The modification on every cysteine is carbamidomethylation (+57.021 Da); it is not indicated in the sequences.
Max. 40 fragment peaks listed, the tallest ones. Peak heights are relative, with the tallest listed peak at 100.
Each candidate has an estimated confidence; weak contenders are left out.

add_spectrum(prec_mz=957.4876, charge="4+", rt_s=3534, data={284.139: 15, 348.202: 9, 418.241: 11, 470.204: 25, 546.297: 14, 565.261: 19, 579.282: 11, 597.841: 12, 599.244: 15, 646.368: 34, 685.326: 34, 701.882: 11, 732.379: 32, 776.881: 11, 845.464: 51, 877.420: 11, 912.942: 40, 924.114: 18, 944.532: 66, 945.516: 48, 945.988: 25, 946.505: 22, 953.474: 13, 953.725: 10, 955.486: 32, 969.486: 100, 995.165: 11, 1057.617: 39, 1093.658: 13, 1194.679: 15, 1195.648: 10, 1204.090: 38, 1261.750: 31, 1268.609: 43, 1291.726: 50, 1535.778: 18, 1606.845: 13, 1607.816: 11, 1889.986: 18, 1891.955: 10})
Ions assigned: b20^2+ = 969.486; y8 = 944.532; y7 = 845.464; y11 = 1291.726; b25^2+ = 1268.609; b19^2+ = 912.942; y9 = 1057.617; b24^2+ = 1204.090; b7 = 685.326; y11^2+ = 646.368; y6 = 732.379; int. PWAD = 470.204; b11^2+ = 565.261; y16 = 1889.986; b27^3+ = 924.114; int. PW = 284.139; y10 = 1194.679; int. PWADE = 599.244; y5 = 546.297; y14 = 1606.845; y10^2+ = 597.841; y12-H2O^2+ = 701.882; y4 = 418.241; b18^2+ = 877.420; b16^2+ = 776.881; int. PHL = 348.202
Best hit: RAAEAADCAGRPLAAANSALPWADEPHLVLWQAATR
Confidence: strong, 90%
Formula: C167H260N52O50S
Error: +2.4 ppm
Cleavages seen: 16 of 35
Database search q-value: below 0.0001
Observed mass: 3825.921 Da
Order taken from the database: R1-D7, C8-R11, P12-A16, N17-S18, P21-W22, A23-D24, A33-R36

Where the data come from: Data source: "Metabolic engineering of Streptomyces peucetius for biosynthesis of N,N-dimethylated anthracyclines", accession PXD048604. Material from Streptomyces peucetius subsp. caesius was analysed. Proteins were digested with trypsin. Acquisition details: instrument Q Exactive HF, fragmentation HCD.